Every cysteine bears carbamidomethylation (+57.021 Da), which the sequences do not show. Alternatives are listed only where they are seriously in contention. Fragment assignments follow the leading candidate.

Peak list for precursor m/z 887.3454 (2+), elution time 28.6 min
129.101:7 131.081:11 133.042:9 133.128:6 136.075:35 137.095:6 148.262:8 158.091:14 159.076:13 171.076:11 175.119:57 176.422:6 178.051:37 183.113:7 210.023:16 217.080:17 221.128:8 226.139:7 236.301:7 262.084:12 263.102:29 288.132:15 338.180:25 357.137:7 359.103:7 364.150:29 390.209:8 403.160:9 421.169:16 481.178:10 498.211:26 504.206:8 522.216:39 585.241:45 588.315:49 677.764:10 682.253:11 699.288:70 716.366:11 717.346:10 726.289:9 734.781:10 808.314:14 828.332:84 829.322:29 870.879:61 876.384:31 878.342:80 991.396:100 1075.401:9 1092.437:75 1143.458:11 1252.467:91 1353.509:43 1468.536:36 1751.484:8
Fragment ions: a2 131.081; immonium C(cam) 133.042; immonium Y 136.075; y1-NH3 158.091; b2 159.076; y1 175.119; int DT 217.080; int TC 262.084; int FD 263.102; b3-H2O 288.132; y2 338.180; int TFD 364.150; b4-H2O 403.160; b4 421.169; y3-NH3 481.178; y3 498.211; b5-H2O 504.206; b5 522.216; y4 585.241; b6 682.253; y5 699.288; y11^2 734.781; y12^2 808.314; y6 828.332; precursor-H2O^2 878.342; y7 991.396; b9 1075.401; y8 1092.437; y9 1252.467; y10 1353.509; y11 1468.536
Assignment: GTFDTCTYENSCYR (prob. 99%)
Chemical formula: C73H104N20O28S2 | Precursor error: -0.4 ppm | Intensity explained: 73% | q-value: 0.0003 | Order not shown by the fragments: G1-T2

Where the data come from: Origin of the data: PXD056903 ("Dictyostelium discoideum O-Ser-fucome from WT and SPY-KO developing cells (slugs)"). Sample from Dictyostelium discoideum. Anti-FOS antibody bead immunoprecipitation from CHAPS lysate, elution with methylfucoside in urea, reduction, alkylation, LysC/trypsin digestion, C18 cleanup; nanoLC 75 min gradient, Q Exactive Plus, stepped HCD, top 20. Proteolytic enzyme: trypsin. Setup: Q Exactive Plus, HCD.